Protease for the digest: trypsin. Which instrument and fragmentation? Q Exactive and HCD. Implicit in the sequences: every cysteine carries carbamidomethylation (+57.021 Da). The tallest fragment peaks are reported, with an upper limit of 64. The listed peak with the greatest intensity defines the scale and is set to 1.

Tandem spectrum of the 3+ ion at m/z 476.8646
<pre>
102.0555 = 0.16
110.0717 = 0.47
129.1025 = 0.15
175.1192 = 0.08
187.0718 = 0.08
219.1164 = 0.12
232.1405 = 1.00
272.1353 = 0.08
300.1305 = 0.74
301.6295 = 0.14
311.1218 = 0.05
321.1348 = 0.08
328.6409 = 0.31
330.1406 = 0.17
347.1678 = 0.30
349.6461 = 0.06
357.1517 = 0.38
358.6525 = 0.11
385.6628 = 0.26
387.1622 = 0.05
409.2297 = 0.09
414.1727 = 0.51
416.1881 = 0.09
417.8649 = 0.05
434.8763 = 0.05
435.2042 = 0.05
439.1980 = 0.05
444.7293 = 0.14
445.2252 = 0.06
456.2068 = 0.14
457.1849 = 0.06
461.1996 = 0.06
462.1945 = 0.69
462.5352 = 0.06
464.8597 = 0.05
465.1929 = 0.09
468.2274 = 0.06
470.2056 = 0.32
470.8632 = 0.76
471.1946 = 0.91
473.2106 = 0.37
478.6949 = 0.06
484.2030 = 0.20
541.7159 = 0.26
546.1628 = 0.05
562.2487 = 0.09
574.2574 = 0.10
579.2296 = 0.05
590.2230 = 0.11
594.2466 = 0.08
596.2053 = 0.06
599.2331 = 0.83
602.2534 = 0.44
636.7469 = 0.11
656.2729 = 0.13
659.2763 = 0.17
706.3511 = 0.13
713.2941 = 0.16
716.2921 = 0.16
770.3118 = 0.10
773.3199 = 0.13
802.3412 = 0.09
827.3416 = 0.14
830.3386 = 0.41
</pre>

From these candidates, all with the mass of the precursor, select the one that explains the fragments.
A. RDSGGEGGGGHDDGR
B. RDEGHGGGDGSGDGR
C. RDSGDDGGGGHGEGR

A

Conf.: very strong, 99%
Fragment matches: y2 at 232.1405; precursor-NH3(3+) at 471.1946; b13(2+) at 599.2331; precursor-H2O(3+) at 470.8632; y5(2+) at 300.1305; y4 at 462.1945; y9(2+) at 414.1727; H immonium at 110.0717; b6 at 602.2534; b10 at 830.3386; y7(2+) at 357.1517; b5 at 473.2106; y6(2+) at 328.6409; y3 at 347.1678; b12(2+) at 541.7159; y8(2+) at 385.6628; b11(2+) at 484.2030; b7(2+) at 330.1406; b7 at 659.2763; E immonium at 102.0555; b8 at 716.2921; y7 at 713.2941; y9 at 827.3416; b6(2+) at 301.6295; y6 at 656.2729; b9 at 773.3199; y14(2+) at 636.7469; b13-H2O(2+) at 590.2230; b8(2+) at 358.6525; a6 at 574.2574; y8 at 770.3118; b4 at 416.1881; a10 at 802.3412; y1 at 175.1192; internal-GE at 187.0718; b2 at 272.1353; b7-H2O(2+) at 321.1348; b8-H2O(2+) at 349.6461; y10(2+) at 478.6949; b9(2+) at 387.1622; y13(2+) at 579.2296